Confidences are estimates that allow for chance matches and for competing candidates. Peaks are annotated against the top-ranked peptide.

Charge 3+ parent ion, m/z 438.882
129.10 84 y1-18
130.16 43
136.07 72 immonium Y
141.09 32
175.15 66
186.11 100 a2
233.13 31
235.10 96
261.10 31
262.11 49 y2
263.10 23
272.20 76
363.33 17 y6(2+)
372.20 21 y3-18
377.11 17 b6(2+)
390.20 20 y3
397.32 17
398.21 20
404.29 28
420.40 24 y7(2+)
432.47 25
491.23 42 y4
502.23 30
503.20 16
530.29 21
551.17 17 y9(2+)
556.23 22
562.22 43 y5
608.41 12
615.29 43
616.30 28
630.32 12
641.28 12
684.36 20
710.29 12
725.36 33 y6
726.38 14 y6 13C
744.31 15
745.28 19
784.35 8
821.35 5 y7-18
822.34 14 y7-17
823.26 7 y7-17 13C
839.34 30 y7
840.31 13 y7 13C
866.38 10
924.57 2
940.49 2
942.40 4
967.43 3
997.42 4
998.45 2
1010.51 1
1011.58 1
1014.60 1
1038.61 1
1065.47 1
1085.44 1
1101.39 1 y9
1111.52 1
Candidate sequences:
  NVDFNYATKDK 0.99
PTMs: none | Calculated mass: 1313.6252 Da | Explained intensity: 44% | Bonds covered: 7 of 10 | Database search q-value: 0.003 | From protein: Ataxin-2-like protein (Atxn2l, Q7TQH0) | Position in protein: 195-205 | Organism: Mus musculus

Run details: The proteins underwent trypsin digestion. The peptide ions were fragmented by HCD; the mass spectrometer was Orbitrap Fusion. Fragment tolerance: 0.5 m/z.